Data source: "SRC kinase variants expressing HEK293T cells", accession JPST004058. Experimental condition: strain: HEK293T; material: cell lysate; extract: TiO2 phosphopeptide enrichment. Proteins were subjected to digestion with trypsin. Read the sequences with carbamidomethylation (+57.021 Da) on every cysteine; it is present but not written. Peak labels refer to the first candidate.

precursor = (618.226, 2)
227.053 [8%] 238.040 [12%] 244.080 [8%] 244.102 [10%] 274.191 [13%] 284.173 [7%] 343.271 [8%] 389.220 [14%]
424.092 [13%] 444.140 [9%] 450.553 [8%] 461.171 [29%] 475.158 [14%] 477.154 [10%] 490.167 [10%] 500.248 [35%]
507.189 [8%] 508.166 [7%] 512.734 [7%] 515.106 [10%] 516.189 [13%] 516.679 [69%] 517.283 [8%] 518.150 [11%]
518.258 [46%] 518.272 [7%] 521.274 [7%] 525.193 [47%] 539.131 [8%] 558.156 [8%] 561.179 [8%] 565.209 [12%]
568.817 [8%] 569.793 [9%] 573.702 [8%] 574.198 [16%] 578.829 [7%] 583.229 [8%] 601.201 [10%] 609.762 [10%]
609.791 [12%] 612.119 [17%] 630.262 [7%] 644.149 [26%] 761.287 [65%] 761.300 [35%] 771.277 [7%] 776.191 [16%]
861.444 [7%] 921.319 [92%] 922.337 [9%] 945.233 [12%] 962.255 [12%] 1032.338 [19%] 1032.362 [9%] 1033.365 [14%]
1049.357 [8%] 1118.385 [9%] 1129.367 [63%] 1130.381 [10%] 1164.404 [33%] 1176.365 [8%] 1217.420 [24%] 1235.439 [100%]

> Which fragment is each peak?
y2 (274.19) | y3 (389.22) | b4 (475.16) | y4-H2O (500.25) | y7-H2O^2 (516.19) | y7-NH3^2 (516.68) | y4 (518.26) | y7^2 (525.19) | y8-H2O^2 (573.70) | y8-NH3^2 (574.20) | y5 (761.29) | y6 (921.32) | b7-NH3 (945.23) | b7 (962.26) | y7-NH3 (1032.34) | y7 (1049.36) | y8 (1164.40) | precursor (1235.44)

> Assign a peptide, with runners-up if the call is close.
- ADQCY(ph)EDVR (prob. 0.99)

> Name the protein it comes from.
Coronin-1A (CORO1A, P31146), residues 21 to 29.